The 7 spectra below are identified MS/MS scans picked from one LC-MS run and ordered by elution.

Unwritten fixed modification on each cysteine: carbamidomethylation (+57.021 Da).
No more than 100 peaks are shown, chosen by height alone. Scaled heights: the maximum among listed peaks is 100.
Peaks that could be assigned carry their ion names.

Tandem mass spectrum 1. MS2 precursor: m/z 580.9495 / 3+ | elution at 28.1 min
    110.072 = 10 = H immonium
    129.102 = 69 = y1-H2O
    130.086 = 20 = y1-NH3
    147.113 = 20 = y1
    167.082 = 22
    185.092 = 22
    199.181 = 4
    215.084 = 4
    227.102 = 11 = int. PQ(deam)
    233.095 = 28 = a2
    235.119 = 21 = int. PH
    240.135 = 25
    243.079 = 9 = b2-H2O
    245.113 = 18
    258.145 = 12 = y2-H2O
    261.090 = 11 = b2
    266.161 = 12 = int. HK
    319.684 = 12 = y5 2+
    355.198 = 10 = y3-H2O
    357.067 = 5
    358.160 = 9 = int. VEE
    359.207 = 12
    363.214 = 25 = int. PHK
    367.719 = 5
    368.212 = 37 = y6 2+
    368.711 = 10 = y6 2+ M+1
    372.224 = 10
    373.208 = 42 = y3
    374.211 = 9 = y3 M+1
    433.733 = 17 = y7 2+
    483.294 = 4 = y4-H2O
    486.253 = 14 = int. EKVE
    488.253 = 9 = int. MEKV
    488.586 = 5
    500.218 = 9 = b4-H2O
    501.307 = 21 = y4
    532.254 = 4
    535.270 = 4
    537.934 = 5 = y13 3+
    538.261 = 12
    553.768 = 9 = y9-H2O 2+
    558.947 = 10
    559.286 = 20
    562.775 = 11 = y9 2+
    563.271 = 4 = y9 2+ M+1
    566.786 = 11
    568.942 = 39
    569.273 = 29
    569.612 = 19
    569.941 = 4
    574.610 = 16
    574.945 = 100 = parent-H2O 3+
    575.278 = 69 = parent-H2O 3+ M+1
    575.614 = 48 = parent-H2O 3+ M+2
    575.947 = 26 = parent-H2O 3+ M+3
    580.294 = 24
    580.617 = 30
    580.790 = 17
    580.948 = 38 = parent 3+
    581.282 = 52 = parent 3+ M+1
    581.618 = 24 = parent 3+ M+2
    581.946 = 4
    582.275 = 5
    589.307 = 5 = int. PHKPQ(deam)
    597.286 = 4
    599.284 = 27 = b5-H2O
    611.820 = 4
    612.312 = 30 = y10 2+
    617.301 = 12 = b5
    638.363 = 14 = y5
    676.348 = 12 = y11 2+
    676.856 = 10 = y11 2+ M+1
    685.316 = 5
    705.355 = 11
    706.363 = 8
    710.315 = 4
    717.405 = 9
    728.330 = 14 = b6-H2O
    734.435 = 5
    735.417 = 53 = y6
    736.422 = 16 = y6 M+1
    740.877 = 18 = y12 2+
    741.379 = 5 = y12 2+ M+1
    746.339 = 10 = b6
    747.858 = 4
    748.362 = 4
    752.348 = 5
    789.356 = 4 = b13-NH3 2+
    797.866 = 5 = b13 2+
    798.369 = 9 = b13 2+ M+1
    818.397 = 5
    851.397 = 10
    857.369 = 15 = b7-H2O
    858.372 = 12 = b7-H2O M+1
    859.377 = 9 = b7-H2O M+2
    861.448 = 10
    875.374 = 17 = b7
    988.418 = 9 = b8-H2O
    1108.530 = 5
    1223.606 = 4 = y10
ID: EMEKVEEMPHKPQ(deam)K - 0.99
Matched intensity: 71%; Species: Homo sapiens

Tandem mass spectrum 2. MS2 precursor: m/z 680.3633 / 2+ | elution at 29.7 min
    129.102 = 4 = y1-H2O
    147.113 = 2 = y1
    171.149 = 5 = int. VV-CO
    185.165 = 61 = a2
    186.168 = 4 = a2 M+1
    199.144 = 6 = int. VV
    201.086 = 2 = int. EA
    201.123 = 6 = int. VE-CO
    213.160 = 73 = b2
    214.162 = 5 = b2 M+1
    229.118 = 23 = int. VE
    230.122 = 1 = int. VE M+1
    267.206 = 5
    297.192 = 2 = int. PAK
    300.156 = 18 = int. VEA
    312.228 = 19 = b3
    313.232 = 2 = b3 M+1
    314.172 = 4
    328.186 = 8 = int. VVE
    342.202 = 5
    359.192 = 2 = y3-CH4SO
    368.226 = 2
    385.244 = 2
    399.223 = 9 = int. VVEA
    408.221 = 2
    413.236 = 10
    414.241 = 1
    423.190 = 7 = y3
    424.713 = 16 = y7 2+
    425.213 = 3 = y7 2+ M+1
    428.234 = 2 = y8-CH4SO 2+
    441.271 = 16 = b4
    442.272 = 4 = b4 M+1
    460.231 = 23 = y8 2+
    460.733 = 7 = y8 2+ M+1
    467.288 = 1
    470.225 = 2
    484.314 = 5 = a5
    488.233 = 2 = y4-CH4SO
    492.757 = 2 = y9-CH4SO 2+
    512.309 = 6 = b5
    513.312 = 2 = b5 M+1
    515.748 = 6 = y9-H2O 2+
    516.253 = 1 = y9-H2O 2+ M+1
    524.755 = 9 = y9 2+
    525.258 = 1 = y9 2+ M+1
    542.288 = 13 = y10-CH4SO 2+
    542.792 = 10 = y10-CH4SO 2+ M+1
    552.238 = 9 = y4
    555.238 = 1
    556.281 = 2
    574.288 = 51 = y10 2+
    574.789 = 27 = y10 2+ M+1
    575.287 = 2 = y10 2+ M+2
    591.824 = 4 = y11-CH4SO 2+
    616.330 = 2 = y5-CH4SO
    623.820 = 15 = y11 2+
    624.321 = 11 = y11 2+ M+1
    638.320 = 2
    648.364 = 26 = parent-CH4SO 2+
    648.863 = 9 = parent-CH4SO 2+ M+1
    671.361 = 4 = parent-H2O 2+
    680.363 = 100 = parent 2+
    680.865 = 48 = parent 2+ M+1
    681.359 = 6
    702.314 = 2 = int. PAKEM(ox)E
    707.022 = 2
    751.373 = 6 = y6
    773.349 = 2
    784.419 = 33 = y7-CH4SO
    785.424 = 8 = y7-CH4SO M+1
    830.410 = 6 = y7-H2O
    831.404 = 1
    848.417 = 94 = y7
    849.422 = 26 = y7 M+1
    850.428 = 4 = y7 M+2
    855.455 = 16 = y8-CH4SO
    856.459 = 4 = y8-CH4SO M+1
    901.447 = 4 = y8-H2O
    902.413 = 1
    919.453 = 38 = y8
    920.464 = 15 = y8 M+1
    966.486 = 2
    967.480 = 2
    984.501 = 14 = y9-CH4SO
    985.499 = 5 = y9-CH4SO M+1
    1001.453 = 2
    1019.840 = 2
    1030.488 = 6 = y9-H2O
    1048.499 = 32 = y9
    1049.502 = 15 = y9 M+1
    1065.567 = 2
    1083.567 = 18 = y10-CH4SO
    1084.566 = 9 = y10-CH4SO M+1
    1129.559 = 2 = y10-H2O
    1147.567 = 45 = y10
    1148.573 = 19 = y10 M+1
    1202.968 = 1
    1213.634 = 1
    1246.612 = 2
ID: IVVEAPAKEM(ox)EK - 0.99
Matched intensity: 95%; Species: Homo sapiens

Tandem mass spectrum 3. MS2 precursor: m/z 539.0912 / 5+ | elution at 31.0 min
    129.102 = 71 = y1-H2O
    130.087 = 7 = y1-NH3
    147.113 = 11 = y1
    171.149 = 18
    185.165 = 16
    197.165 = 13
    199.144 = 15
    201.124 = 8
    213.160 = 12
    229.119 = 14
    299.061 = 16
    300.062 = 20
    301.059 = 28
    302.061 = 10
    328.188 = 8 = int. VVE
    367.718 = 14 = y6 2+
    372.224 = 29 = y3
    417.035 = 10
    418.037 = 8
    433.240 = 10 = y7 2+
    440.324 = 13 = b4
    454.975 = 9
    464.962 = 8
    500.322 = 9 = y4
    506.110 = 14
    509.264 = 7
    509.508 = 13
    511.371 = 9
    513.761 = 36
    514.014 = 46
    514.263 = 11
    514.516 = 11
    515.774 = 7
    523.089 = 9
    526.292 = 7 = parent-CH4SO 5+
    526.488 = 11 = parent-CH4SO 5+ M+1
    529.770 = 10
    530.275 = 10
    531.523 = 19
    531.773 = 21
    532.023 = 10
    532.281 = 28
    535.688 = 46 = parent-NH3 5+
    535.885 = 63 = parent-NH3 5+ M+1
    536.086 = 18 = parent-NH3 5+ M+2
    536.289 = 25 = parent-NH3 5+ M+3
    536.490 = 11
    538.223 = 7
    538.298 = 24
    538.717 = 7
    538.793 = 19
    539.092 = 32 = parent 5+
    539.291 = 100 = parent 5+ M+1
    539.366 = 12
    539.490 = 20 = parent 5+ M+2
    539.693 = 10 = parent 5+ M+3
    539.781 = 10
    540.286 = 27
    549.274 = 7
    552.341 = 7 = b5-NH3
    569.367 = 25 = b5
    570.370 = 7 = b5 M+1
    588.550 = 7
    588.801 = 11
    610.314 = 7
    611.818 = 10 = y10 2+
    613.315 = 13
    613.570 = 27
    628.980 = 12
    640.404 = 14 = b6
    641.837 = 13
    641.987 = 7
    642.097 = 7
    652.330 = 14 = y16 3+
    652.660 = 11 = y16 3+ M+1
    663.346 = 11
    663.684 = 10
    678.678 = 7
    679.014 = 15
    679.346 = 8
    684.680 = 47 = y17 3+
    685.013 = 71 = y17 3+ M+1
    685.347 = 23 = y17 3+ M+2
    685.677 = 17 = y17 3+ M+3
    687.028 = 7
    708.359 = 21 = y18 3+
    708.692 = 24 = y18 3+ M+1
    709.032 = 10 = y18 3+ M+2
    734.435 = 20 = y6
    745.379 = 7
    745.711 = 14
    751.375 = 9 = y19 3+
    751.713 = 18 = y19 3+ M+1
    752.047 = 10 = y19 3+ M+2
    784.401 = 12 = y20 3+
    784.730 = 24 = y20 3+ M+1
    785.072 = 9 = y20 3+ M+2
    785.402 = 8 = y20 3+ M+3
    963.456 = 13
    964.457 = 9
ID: KIVVEAPAKEM(ox)EKVEEMPHKPQK - 0.99
Matched intensity: 54%; Species: Homo sapiens

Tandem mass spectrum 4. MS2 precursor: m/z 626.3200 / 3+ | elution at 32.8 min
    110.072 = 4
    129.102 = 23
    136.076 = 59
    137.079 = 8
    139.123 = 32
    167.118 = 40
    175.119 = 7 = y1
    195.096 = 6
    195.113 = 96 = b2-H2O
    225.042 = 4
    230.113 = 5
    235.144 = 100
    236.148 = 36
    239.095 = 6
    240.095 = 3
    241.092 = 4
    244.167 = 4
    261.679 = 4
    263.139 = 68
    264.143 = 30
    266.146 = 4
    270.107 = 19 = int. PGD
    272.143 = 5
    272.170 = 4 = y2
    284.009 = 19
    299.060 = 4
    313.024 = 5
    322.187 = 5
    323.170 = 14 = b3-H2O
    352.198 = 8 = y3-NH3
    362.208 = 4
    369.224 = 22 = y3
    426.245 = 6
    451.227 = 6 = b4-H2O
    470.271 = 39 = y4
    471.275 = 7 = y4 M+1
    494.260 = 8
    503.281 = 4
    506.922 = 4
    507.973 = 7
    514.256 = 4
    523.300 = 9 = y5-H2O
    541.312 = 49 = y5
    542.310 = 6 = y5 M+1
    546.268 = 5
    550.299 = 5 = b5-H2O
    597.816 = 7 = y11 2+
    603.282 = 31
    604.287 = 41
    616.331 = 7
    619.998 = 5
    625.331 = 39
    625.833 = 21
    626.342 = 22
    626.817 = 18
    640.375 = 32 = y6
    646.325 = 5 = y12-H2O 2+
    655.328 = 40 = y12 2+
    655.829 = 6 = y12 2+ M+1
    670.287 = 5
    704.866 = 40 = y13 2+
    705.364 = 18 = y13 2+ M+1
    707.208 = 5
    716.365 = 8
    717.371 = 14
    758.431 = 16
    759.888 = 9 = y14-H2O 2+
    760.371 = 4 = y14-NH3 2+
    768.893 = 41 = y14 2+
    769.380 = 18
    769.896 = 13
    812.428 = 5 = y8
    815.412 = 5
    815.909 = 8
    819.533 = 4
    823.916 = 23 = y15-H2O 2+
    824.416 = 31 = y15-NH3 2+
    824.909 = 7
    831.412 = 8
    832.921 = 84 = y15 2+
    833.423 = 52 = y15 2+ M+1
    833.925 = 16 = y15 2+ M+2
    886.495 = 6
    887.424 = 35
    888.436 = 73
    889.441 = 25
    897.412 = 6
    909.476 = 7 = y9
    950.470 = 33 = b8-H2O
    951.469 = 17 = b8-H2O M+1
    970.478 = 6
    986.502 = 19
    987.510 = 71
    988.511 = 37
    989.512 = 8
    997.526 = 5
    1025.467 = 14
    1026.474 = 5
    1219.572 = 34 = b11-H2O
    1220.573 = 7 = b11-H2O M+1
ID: (ac)-IGQQVDREPGDVATPPR - 0.99
Matched intensity: 42%; Species: Homo sapiens

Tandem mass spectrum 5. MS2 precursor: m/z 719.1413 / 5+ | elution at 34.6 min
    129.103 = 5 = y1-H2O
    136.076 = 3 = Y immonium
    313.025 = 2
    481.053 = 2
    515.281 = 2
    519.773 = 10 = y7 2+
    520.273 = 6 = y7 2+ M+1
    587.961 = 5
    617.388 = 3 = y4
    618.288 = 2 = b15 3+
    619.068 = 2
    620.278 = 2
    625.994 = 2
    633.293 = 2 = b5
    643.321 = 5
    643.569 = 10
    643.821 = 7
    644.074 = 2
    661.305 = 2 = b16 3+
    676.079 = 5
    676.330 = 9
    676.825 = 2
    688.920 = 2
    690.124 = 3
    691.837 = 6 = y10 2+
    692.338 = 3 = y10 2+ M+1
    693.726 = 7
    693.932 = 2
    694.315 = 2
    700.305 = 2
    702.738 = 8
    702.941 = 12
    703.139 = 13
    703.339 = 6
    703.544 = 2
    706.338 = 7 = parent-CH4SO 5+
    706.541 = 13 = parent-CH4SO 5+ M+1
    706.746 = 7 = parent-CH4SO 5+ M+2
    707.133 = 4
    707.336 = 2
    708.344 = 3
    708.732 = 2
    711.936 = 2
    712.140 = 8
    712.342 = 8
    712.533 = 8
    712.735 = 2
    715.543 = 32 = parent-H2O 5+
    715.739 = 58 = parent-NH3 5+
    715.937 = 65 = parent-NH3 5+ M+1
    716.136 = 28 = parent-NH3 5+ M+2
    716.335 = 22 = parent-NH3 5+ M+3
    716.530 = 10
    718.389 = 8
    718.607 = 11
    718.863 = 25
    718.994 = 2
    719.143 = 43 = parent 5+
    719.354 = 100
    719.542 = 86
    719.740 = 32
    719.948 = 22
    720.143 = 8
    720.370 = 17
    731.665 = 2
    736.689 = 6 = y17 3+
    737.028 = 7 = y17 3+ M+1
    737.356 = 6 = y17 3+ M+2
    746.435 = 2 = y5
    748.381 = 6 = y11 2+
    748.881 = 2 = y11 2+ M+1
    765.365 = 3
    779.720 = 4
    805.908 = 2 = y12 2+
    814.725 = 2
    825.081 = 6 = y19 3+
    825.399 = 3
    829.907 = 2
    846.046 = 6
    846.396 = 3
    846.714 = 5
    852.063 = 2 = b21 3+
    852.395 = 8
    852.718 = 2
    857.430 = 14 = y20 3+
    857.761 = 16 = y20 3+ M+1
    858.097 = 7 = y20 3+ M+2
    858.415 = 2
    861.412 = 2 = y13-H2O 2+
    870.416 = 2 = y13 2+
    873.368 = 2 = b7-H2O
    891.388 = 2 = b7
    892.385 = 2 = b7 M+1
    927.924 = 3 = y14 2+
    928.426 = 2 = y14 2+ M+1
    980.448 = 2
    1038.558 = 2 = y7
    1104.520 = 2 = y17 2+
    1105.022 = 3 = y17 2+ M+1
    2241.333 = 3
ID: EM(ox)EKVEEMPHKPQKDEDLTQDYEEWKRK - 0.99
Matched intensity: 44%; Species: Homo sapiens

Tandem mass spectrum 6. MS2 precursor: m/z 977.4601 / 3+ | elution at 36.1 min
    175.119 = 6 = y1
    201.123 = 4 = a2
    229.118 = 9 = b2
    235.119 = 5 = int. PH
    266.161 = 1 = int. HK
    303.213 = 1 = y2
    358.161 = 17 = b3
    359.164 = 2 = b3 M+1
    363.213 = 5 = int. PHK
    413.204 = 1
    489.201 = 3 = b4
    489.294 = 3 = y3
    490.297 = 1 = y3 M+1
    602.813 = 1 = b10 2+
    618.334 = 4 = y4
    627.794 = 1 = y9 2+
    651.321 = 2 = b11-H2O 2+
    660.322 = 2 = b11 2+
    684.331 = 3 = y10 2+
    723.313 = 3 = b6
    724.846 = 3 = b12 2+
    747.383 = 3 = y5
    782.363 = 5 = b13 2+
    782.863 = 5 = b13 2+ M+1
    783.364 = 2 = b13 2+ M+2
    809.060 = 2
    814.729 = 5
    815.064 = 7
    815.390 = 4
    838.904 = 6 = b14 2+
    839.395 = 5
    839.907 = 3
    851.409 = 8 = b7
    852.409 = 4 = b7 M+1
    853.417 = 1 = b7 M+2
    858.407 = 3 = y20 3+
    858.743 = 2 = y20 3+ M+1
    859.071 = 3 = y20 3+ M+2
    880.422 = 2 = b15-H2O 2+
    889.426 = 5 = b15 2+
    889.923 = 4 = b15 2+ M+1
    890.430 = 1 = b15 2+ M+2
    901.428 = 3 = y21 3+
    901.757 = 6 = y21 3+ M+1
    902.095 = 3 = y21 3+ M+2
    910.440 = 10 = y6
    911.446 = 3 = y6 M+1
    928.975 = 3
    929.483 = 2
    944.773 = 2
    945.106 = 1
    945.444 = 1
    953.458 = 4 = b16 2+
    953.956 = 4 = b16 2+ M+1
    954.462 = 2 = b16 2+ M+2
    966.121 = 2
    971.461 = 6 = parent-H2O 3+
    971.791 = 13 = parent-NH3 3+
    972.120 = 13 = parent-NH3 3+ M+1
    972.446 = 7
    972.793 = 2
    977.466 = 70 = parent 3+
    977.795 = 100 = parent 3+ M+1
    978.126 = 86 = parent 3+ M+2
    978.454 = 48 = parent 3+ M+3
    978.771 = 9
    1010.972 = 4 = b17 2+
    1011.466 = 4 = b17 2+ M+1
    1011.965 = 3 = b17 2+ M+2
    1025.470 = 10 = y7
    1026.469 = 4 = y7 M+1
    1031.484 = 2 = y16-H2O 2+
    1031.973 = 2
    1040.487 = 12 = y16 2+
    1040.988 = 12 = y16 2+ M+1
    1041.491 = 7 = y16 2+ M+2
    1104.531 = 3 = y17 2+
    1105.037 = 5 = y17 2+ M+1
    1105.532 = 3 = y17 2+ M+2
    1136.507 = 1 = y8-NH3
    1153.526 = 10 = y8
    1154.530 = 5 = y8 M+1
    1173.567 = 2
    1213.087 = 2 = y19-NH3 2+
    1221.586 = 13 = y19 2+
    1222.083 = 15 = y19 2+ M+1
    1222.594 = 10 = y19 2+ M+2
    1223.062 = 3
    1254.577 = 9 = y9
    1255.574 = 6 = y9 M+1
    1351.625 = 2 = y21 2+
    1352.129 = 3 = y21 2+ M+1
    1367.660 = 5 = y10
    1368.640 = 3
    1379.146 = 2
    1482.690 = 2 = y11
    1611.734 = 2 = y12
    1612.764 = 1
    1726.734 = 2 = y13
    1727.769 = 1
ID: VEEMPHKPQKDEDLTQDYEEWKR - 0.99
Matched intensity: 90%; Species: Homo sapiens

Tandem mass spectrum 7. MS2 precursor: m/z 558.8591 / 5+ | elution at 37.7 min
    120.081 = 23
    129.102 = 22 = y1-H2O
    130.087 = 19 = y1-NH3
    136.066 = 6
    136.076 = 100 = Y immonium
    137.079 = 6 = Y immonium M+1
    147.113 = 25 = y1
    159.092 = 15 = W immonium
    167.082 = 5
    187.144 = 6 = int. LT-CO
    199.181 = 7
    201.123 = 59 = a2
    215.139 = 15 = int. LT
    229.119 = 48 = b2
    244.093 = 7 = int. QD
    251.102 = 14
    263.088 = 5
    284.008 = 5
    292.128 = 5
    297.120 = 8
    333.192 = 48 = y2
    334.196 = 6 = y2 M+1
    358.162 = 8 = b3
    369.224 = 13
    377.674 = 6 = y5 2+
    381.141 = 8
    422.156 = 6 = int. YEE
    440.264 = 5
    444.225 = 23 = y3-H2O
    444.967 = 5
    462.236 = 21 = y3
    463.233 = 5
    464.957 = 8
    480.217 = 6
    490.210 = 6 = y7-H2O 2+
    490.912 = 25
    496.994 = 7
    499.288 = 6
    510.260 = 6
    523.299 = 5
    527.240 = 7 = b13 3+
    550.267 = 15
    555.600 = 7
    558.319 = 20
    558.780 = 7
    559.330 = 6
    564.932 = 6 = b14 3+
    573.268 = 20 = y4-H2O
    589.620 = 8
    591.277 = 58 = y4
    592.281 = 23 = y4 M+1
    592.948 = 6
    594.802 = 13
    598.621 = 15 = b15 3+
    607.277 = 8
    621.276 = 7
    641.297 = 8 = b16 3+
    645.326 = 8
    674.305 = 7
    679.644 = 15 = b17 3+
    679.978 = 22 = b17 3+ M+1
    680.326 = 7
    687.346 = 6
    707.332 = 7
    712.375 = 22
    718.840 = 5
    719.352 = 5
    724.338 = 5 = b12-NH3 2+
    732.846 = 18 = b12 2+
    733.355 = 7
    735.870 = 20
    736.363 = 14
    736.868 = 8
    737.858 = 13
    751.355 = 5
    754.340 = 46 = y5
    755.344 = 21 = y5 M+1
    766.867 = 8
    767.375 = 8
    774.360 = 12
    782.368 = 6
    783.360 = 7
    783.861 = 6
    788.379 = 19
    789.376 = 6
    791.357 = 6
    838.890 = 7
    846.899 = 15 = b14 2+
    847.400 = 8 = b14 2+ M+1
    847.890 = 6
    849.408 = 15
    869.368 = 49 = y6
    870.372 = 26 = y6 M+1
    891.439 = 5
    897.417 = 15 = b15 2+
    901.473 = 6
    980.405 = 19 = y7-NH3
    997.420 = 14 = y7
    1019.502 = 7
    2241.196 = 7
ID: VEEM(ox)PHKPQKDEDLTQDYEEWK - 0.99
Matched intensity: 61%; Species: Homo sapiens

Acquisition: The sample was obtained from Homo sapiens. The sample was digested using trypsin. Fragmentation | HCD.